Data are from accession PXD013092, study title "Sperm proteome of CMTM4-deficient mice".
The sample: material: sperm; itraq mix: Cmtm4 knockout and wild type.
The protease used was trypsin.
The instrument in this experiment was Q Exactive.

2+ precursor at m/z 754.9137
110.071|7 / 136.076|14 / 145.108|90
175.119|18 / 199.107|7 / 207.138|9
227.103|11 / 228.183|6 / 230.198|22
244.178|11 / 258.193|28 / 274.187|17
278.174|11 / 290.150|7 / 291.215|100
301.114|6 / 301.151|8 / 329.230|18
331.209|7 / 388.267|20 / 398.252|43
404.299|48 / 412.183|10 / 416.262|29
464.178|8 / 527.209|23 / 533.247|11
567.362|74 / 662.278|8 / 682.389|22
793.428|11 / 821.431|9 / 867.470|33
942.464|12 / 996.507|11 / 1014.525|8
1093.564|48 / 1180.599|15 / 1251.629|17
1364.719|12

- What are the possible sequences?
  (+144.10)-IASPEGQDYLK(+144.10) (almost certain)

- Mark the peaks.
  {"291.215": "y1", "145.108": "cleaved tag", "567.362": "y3", "404.299": "y2", "1093.564": "y8", "398.252": "b3-H2O", "867.470": "y6", "416.262": "b3", "258.193": "b1", "527.209": "int PEGQD", "230.198": "a1", "682.389": "y4", "388.267": "a3", "329.230": "b2", "1251.629": "y10", "274.187": "y1-NH3", "1180.599": "y9", "136.076": "immonium Y", "942.464": "b8", "227.103": "int PE", "793.428": "y5-NH3", "996.507": "y7", "412.183": "int PEGQ", "464.178": "int GQDY", "199.107": "int PE-CO", "301.114": "int GQD"}